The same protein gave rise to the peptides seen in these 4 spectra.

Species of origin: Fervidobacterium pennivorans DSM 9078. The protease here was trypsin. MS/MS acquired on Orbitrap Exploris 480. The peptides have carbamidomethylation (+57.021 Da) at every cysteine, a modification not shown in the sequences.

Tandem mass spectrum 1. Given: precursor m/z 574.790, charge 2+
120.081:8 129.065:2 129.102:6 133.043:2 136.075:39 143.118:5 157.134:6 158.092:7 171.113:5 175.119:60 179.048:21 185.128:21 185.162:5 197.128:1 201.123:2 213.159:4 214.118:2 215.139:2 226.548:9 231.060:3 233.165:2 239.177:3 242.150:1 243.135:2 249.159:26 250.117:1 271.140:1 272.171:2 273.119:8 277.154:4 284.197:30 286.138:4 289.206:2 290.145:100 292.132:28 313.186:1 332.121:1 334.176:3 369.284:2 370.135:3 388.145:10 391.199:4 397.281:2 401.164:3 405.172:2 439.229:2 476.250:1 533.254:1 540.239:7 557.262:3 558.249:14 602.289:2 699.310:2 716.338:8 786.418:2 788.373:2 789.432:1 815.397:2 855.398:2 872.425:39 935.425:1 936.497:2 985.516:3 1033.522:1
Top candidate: YIGVNYYTR
Assignment confidence: very strong
Also possible: none in contention
Interpreted peaks:
* 175.119 = y1
* 439.229 = y3
* 602.289 = y4
* 716.338 = y5
* 815.397 = y6
* 872.425 = y7
* 985.516 = y8
* 277.154 = b2
* 334.176 = b3
* 158.092 = y1-NH3
* 699.310 = y5-NH3
* 855.398 = b7-H2O
* 249.159 = a2
* 271.140 = int(GVN)
* 136.075 = immonium Y

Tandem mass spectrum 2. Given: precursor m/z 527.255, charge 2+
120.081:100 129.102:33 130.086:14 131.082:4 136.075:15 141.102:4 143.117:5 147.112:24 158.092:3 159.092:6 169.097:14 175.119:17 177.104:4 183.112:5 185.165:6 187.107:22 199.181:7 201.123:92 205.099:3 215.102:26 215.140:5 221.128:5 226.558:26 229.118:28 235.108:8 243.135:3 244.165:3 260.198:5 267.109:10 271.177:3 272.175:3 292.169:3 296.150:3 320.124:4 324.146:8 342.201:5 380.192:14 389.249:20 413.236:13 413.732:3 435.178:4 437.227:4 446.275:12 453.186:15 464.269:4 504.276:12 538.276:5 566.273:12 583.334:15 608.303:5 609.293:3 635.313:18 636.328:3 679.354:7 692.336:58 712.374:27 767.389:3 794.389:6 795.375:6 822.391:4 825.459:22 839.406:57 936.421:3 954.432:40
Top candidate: VDFGMDTLR
Assignment confidence: very strong
Also possible: none in contention
Interpreted peaks:
* 175.119 = y1
* 389.249 = y3
* 504.276 = y4
* 635.313 = y5
* 692.336 = y6
* 839.406 = y7
* 954.432 = y8
* 215.102 = b2
* 158.092 = y1-NH3
* 271.177 = y2-NH3
* 936.421 = y8-H2O
* 187.107 = a2
* 205.099 = int(FG)
* 215.140 = int(TL)
* 320.124 = int(DFG)
* 120.081 = immonium F

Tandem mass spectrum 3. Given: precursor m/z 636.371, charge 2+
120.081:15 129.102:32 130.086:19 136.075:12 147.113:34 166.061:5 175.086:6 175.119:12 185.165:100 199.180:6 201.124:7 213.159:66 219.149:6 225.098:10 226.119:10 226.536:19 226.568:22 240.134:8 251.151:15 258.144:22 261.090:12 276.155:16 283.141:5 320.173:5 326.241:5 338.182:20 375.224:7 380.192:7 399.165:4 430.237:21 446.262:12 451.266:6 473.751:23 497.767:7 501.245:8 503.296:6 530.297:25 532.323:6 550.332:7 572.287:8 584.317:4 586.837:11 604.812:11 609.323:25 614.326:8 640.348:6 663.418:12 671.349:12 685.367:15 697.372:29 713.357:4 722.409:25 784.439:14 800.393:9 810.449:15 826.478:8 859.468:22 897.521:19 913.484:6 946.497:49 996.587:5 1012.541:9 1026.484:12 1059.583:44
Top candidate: VIISHLYAVEK
Assignment confidence: very strong
Also possible: none in contention
Interpreted peaks:
* 147.113 = y1
* 276.155 = y2
* 375.224 = y3
* 446.262 = y4
* 609.323 = y5
* 722.409 = y6
* 859.468 = y7
* 430.237 = y7++
* 946.497 = y8
* 473.751 = y8++
* 1059.583 = y9
* 530.297 = y9++
* 586.837 = y10++
* 213.159 = b2
* 326.241 = b3
* 550.332 = b5
* 663.418 = b6
* 826.478 = b7
* 897.521 = b8
* 996.587 = b9
* 129.102 = y1-H2O
* 130.086 = y1-NH3
* 258.144 = y2-H2O
* 532.323 = b5-H2O
* 185.165 = a2
* 201.124 = int(IS)
* 225.098 = int(SH)
* 251.151 = int(HL)
* 320.173 = int(ISH-H2O)
* 338.182 = int(ISH)
* 451.266 = int(IISH)
* 501.245 = int(SHLY)
* 136.075 = immonium Y

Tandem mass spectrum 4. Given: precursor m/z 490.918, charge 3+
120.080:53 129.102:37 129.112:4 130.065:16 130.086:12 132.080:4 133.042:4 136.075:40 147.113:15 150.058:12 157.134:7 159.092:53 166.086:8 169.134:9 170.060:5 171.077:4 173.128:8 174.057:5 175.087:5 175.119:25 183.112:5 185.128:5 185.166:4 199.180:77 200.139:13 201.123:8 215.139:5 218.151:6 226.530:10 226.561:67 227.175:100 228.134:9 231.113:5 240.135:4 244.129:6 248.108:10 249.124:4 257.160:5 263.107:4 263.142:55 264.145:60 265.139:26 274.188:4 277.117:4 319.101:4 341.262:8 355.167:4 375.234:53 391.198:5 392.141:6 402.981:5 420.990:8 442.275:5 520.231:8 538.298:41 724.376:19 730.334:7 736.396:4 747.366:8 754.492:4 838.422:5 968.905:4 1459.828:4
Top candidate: KDFELNWYTVR
Assignment confidence: very strong
Also possible: none in contention
Interpreted peaks:
* 175.119 = y1
* 274.188 = y2
* 375.234 = y3
* 538.298 = y4
* 724.376 = y5
* 838.422 = y6
* 244.129 = b2
* 391.198 = b3
* 747.366 = b6
* 257.160 = y2-NH3
* 730.334 = b6-NH3
* 120.080 = immonium F
* 129.112 = immonium R
* 136.075 = immonium Y
* 159.092 = immonium W

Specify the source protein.
Beta-glucosidase/6-phospho-beta-glucosidase/beta-galactosidase (Ferpe_1843, H9UEF1).

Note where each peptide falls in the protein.
VDFGMDTLR (72-80), YIGVNYYTR (287-295), KDFELNWYTVR (308-318), VIISHLYAVEK (381-391).

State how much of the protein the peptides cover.
Residue count: 40 covered of 465 total (9%).